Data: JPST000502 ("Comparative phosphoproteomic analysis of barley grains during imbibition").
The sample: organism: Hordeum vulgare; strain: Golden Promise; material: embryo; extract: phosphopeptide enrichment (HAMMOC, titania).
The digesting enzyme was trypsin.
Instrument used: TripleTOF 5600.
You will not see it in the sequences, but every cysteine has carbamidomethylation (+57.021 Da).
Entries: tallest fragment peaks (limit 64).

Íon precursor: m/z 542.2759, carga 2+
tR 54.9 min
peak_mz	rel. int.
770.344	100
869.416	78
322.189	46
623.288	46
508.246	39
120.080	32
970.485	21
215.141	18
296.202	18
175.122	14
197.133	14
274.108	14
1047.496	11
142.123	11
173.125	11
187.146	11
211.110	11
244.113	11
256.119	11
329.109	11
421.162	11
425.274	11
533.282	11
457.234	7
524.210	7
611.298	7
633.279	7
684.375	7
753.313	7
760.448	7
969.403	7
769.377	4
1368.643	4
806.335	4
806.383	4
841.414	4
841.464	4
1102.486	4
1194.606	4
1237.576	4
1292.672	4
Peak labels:
y1	175.122
y2	322.189
y4	508.246
y5	623.288
y6	770.344
y7	869.416
y8	970.485
b2	215.141
y6-NH3	753.313
b2-H2O	197.133
b3-H2O	296.202
a2	187.146
prec-H2O++	533.282
imm F	120.080
Potential peptides:
1) LTVFDGEFR (almost certain, 99%)
Calculated monoisotopic mass: 1082.5397 Da; Precursor mass error: -2.2 ppm; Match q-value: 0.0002; Neutral mass: 1082.537 Da